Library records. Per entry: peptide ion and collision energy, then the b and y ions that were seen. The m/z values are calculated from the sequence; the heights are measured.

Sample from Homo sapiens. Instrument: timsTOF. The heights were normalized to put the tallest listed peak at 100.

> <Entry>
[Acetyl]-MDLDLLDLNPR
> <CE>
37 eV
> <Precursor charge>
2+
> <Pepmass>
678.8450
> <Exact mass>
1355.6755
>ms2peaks
mz = 272.172 | height = 62 | id = y2
mz = 289.085 | height = 36 | id = b2
mz = 402.169 | height = 53 | id = b3
mz = 499.299 | height = 84 | id = y4
mz = 517.196 | height = 94 | id = b4
mz = 614.326 | height = 100 | id = y5
mz = 630.280 | height = 49 | id = b5
mz = 727.410 | height = 56 | id = y6
mz = 840.494 | height = 72 | id = y7
mz = 955.521 | height = 89 | id = y8
mz = 1068.605 | height = 20 | id = y9
$$$$

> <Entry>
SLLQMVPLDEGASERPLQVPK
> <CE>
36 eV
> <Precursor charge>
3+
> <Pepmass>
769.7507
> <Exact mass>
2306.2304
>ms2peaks
mz = 201.123 | height = 25 | id = b2
mz = 244.166 | height = 79 | id = y2
mz = 314.207 | height = 10 | id = b3
mz = 442.266 | height = 24 | id = b4
mz = 573.307 | height = 47 | id = b5
mz = 655.857 | height = 12 | id = y12^2+
mz = 672.375 | height = 12 | id = b6
mz = 681.429 | height = 40 | id = y6
mz = 713.370 | height = 19 | id = y13^2+
mz = 769.912 | height = 31 | id = y14^2+
mz = 818.439 | height = 100 | id = y15^2+
mz = 837.531 | height = 20 | id = y7
mz = 867.973 | height = 22 | id = y16^2+
mz = 933.493 | height = 50 | id = y17^2+
mz = 997.522 | height = 26 | id = y18^2+
mz = 997.539 | height = 18 | id = b9
mz = 1053.605 | height = 20 | id = y9
mz = 1054.064 | height = 29 | id = y19^2+
mz = 1124.642 | height = 12 | id = y10
mz = 1126.581 | height = 15 | id = b10
mz = 1181.664 | height = 13 | id = y11
mz = 1425.733 | height = 25 | id = y13
mz = 1626.816 | height = 12 | id = b15
$$$$

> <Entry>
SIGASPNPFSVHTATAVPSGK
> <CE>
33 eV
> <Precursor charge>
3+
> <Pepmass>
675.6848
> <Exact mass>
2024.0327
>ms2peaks
mz = 329.182 | height = 74 | id = b4
mz = 388.219 | height = 100 | id = y4
mz = 487.287 | height = 31 | id = y5
mz = 627.310 | height = 54 | id = b7
mz = 659.372 | height = 21 | id = y7
mz = 699.872 | height = 74 | id = y14^2+
mz = 730.409 | height = 39 | id = y8
mz = 805.420 | height = 75 | id = y16^2+
mz = 831.457 | height = 32 | id = y9
mz = 848.936 | height = 84 | id = y17^2+
mz = 912.966 | height = 34 | id = y19^2+
mz = 968.516 | height = 14 | id = y10
mz = 1366.675 | height = 12 | id = b14
mz = 1398.738 | height = 38 | id = y14
$$$$

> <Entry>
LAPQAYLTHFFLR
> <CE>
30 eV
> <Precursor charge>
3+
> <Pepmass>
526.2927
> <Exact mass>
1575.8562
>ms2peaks
mz = 360.203 | height = 83 | id = y5^2+
mz = 435.271 | height = 79 | id = y3
mz = 582.340 | height = 66 | id = y4
mz = 584.319 | height = 94 | id = y9^2+
mz = 648.348 | height = 77 | id = y10^2+
mz = 696.875 | height = 85 | id = y11^2+
mz = 719.399 | height = 36 | id = y5
mz = 820.446 | height = 100 | id = y6
mz = 933.531 | height = 11 | id = y7
mz = 1096.594 | height = 51 | id = y8
mz = 1167.631 | height = 80 | id = y9
$$$$